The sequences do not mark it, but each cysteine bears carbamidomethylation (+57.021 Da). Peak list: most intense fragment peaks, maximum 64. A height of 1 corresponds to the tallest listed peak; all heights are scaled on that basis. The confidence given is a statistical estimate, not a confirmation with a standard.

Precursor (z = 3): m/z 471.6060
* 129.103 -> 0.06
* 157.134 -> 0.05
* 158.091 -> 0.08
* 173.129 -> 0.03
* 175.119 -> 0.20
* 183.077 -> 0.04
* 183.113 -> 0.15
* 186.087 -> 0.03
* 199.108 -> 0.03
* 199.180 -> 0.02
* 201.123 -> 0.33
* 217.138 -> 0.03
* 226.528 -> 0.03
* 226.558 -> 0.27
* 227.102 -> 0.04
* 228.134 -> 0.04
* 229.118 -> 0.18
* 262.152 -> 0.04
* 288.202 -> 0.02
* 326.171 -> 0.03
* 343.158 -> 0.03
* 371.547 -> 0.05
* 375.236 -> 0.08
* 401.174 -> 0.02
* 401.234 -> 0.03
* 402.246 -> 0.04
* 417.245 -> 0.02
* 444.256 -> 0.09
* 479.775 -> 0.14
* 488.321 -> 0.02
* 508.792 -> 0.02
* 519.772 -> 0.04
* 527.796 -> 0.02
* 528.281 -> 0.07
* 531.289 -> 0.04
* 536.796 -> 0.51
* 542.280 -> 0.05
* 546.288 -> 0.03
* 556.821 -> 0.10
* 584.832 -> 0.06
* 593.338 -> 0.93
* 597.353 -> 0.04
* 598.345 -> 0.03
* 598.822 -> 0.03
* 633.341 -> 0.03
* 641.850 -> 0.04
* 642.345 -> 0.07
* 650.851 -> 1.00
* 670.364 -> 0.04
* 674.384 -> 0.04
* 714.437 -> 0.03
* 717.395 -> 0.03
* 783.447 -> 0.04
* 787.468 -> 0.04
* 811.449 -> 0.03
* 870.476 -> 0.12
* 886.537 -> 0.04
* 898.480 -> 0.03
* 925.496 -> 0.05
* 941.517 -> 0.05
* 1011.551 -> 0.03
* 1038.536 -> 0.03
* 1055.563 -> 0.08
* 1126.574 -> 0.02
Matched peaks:
201.123 → b3^2+
175.119 → y1
375.236 → y3
158.091 → y1-17
925.496 → b8
262.152 → y2
597.353 → b5
811.449 → b7
401.234 → b3
217.138 → a2
717.395 → y6
488.321 → y4
Best candidate: MIRPVVDNIISR
Confidence: 99%
Could also be: nothing close
PTMs: none
Formula: C61H109N19O17S
Monoisotopic mass: 1411.7970 Da
Matched intensity: 16%
Bond coverage: 8 of 11
Order not fixed by the main ion series: M1-R3, P4-V5
Probable co-eluting peptide: EATPEVIKELER, charge 3, m/z 471.92; its peaks: y3 417.245, y4 546.288, y5 674.384, y6 787.468, y7 886.537

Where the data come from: Sample source (organism): Fervidobacterium pennivorans DSM 9078. Conditions of this sample: strain: DSM 9078; genome: CP003260. Digestion was done with trypsin. Which instrument? Orbitrap Exploris 480.